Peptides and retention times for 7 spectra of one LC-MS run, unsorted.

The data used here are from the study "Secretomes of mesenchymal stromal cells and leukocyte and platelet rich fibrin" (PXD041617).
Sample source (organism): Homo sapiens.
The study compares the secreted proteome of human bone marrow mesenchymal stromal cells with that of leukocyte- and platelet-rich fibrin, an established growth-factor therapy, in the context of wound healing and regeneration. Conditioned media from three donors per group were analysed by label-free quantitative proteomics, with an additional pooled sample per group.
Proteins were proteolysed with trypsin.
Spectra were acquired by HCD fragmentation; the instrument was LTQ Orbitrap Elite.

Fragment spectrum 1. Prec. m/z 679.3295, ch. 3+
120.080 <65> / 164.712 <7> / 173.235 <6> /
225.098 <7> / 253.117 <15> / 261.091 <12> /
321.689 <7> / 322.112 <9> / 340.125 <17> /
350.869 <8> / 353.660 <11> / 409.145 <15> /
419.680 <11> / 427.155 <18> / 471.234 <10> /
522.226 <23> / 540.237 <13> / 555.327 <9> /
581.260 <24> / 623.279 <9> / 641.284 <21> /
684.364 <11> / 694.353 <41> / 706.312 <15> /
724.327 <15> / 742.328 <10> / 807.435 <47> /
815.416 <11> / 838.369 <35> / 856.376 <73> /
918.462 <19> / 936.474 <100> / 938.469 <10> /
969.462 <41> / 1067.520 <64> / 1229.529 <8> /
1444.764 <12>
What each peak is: 253.117 = y2, 581.260 = y5, 694.353 = y6, 807.435 = y7, 936.474 = y8, 1067.520 = y9, 340.125 = b3, 427.155 = b4, 540.237 = b5, 641.284 = b6, 742.328 = b7, 856.376 = b8, 969.462 = b9, 1229.529 = b11, 918.462 = y8-H2O, 322.112 = b3-H2O, 409.145 = b4-H2O, 522.226 = b5-H2O, 623.279 = b6-H2O, 724.327 = b7-H2O, 838.369 = b8-H2O, 419.680 = b8-H2O²⁺, 225.098 = internal-SH, 261.091 = internal-ME, 120.080 = immonium F
Call: DSHSLTTNIMEILRGDFS
Confidence: 0.99
RT: 154.0 min

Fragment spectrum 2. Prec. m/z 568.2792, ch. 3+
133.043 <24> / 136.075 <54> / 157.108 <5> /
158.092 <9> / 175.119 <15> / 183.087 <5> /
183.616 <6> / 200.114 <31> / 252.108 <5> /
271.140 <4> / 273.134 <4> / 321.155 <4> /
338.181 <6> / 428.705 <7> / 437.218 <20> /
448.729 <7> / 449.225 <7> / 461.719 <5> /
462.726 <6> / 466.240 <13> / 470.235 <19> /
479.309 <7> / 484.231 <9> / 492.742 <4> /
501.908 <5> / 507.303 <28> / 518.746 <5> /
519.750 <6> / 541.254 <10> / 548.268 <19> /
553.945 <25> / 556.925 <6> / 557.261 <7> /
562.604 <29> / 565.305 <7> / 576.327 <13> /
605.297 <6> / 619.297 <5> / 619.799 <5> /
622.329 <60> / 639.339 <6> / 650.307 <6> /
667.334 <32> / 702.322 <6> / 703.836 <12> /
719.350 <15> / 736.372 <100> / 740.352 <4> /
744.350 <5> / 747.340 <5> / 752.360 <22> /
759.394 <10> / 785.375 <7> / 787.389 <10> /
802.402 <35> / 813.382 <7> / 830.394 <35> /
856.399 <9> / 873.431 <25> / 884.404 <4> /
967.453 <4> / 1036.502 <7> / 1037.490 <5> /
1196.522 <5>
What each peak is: 175.119 = y1, 338.181 = y2, 466.240 = y3, 565.305 = y4, 622.329 = y5, 736.372 = y6, 873.431 = y7, 437.218 = y7²⁺, 1036.502 = y8, 518.746 = y8²⁺, 1196.522 = y9, 703.836 = y11²⁺, 752.360 = y12²⁺, 501.908 = y12³⁺, 200.114 = b1, 507.303 = b4, 667.334 = b5, 830.394 = b6, 967.453 = b7, 484.231 = b7²⁺, 541.254 = b8²⁺, 619.297 = b10²⁺, 157.108 = y1-H2O, 158.092 = y1-NH3, 321.155 = y2-NH3, 605.297 = y5-NH3, 719.350 = y6-NH3, 856.399 = y7-NH3, 428.705 = y7-NH3²⁺, 650.307 = b5-NH3, 479.309 = a4, 639.339 = a5, 802.402 = a6, 562.604 = p-NH3³⁺, 252.108 = internal-HN, 271.140 = internal-NGV, 133.043 = immonium C(cam), 136.075 = immonium Y, 619.799 = b10²⁺ iso1
Call: [+43.0058]-RPPLC[+57.0215]YHNGVQYR
Confidence: 0.85
RT: 35.9 min

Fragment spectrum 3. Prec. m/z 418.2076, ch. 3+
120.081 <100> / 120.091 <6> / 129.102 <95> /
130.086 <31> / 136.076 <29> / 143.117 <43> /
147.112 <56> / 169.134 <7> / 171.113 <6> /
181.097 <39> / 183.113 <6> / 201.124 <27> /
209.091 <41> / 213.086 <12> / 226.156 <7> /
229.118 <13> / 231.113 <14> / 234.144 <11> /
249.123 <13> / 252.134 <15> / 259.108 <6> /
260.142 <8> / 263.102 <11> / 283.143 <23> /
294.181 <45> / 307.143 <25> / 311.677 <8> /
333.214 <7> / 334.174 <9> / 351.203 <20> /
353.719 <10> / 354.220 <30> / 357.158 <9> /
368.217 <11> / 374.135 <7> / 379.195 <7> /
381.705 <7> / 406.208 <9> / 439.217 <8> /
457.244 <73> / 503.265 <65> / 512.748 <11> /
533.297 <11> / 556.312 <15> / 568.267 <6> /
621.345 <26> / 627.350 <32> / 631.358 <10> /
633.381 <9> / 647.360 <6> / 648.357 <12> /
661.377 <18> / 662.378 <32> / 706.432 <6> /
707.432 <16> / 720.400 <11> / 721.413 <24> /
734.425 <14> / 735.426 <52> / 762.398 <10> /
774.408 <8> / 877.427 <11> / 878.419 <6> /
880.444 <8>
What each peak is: 147.112 = y1, 307.143 = y2, 406.208 = y3, 503.265 = y4, 252.134 = y4²⁺, 631.358 = y5, 762.398 = y6, 381.705 = y6²⁺, 877.427 = y7, 439.217 = y7²⁺, 512.748 = y8²⁺, 229.118 = b2, 129.102 = y1-H2O, 130.086 = y1-NH3, 568.267 = y9-H2O²⁺, 201.124 = a2, 357.158 = internal-PVC[+57.0215], 120.081 = immonium F
Call: VEFDMKPVC[+57.0215]K
Confidence: 0.99
RT: 39.9 min

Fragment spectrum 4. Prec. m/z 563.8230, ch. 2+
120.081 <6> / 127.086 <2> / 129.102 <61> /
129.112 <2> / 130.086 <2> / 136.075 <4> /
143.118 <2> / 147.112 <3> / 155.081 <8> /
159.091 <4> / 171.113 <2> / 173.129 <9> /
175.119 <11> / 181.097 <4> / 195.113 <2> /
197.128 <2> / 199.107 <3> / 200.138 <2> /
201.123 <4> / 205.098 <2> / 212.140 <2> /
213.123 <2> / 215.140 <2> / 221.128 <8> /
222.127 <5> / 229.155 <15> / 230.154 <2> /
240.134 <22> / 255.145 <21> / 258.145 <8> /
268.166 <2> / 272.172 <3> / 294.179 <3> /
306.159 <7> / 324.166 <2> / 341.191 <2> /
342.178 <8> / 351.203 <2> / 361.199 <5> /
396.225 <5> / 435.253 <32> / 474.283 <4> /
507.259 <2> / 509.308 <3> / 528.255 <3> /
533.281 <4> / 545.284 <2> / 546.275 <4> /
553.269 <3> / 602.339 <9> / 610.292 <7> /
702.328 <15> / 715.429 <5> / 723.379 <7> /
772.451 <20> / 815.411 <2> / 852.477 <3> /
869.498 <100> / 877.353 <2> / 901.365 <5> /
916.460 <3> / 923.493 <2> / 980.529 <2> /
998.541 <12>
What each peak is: 175.119 = y1, 361.199 = y2, 474.283 = y3, 602.339 = y4, 715.429 = y5, 772.451 = y6, 869.498 = y7, 435.253 = y7²⁺, 998.541 = y8, 258.145 = b2, 852.477 = y7-NH3, 980.529 = y8-H2O, 240.134 = b2-H2O, 230.154 = a2, 127.086 = internal-PG-CO, 143.118 = internal-GL-CO, 155.081 = internal-PG, 171.113 = internal-GL, 268.166 = internal-PGL, 396.225 = internal-PGLQ, 509.308 = internal-PGLQI, 129.112 = immonium R, 159.091 = immonium W
Call: KEPGLQIWR
Confidence: 0.99
RT: 46.3 min

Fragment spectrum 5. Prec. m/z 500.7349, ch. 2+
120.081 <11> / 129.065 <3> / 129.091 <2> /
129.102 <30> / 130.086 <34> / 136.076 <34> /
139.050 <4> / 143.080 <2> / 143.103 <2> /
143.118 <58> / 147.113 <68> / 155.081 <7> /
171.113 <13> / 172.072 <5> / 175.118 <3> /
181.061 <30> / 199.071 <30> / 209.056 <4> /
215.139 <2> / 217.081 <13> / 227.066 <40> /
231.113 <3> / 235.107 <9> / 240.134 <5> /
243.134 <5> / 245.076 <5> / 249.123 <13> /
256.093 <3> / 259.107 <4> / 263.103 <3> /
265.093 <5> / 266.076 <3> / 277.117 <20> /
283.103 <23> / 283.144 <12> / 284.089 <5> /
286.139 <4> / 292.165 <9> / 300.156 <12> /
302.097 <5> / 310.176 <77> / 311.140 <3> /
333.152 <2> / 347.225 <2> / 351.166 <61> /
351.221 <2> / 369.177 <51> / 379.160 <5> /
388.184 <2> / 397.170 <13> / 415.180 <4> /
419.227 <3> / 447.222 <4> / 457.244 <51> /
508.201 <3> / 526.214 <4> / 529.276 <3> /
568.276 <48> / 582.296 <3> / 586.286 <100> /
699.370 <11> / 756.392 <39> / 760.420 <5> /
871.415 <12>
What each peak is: 147.113 = y1, 310.176 = y2, 457.244 = y3, 586.286 = y4, 699.370 = y5, 756.392 = y6, 871.415 = y7, 245.076 = b2, 302.097 = b3, 415.180 = b4, 129.102 = y1-H2O, 130.086 = y1-NH3, 292.165 = y2-H2O, 568.276 = y4-H2O, 227.066 = b2-H2O, 284.089 = b3-H2O, 397.170 = b4-H2O, 526.214 = b5-H2O, 217.081 = a2, 143.118 = internal-GI-CO, 171.113 = internal-GI, 215.139 = internal-IE-CO, 243.134 = internal-IE, 249.123 = internal-EF-CO, 259.107 = internal-EF-H2O, 277.117 = internal-EF, 283.144 = internal-FY-CO, 286.139 = internal-DGI, 300.156 = internal-GIE, 311.140 = internal-FY, 447.222 = internal-GIEF, 120.081 = immonium F, 136.076 = immonium Y
Call: EDGIEFYK
Confidence: 0.99
RT: 55.5 min

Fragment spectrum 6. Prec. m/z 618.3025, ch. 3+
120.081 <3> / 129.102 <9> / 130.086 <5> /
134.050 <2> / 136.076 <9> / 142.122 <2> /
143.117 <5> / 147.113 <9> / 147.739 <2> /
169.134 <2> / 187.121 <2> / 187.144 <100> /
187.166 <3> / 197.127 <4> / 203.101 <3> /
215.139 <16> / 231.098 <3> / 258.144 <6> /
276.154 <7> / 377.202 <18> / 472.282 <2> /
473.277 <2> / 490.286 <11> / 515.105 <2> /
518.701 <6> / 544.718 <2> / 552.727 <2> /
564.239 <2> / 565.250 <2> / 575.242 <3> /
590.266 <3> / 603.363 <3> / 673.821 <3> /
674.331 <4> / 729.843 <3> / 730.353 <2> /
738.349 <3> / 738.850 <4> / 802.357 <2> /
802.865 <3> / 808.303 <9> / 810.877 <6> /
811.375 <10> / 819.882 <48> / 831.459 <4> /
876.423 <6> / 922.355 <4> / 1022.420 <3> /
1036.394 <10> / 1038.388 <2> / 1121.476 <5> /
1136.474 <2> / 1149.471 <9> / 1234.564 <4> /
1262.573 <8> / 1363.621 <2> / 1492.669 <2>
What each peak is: 147.113 = y1, 276.154 = y2, 377.202 = y3, 490.286 = y4, 603.363 = y5, 831.459 = y7, 673.821 = y11²⁺, 738.349 = y12²⁺, 819.882 = y13²⁺, 876.423 = y14²⁺, 215.139 = b2, 1136.474 = b9, 1363.621 = b11, 738.850 = b12²⁺, 129.102 = y1-H2O, 130.086 = y1-NH3, 258.144 = y2-H2O, 472.282 = y4-H2O, 810.877 = y13-H2O²⁺, 811.375 = y13-NH3²⁺, 197.127 = b2-H2O, 729.843 = b12-H2O²⁺, 187.144 = a2, 203.101 = internal-TE-CO, 231.098 = internal-TE, 564.239 = internal-YERD, 136.076 = immonium Y
Call: TLYERDEDNNLLTEK
Confidence: 0.99
RT: 45.3 min

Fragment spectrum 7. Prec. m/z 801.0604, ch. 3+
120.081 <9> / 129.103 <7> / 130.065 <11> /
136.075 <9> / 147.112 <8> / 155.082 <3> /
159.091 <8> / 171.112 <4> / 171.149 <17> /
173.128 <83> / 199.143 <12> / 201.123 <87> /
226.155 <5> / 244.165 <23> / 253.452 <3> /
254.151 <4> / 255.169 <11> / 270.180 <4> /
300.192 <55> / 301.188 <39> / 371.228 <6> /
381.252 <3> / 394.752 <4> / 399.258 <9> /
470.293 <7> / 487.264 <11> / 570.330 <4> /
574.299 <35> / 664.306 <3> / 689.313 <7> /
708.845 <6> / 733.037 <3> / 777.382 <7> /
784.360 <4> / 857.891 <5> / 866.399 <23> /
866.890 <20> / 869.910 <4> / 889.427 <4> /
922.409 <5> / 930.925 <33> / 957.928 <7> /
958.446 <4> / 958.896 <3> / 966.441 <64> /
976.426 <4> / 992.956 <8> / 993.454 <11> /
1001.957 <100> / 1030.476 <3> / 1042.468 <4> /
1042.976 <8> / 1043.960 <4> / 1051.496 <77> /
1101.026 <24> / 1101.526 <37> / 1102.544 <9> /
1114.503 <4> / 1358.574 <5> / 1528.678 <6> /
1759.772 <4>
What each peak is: 147.112 = y1, 244.165 = y2, 301.188 = y3, 487.264 = y4, 574.299 = y5, 689.313 = y6, 889.427 = y8, 708.845 = y12²⁺, 866.399 = y15²⁺, 930.925 = y16²⁺, 966.441 = y17²⁺, 1001.957 = y18²⁺, 1051.496 = y19²⁺, 1101.026 = y20²⁺, 201.123 = b2, 300.192 = b3, 399.258 = b4, 470.293 = b5, 129.103 = y1-H2O, 226.155 = y2-H2O, 1114.503 = y10-NH3, 1528.678 = y13-NH3, 857.891 = y15-NH3²⁺, 922.409 = y16-NH3²⁺, 957.928 = y17-NH3²⁺, 992.956 = y18-H2O²⁺, 993.454 = y18-NH3²⁺, 1042.976 = y19-NH3²⁺, 381.252 = b4-H2O, 1042.468 = b19-NH3²⁺, 173.128 = a2, 155.082 = internal-GP, 171.112 = internal-VA, 171.149 = internal-VV-CO, 199.143 = internal-VV, 270.180 = internal-VVA, 159.091 = immonium W, 1101.526 = y20²⁺ iso1
Call: SLVVAAEEGEREQNSLDSWGPK
Confidence: 0.99
RT: 78.4 min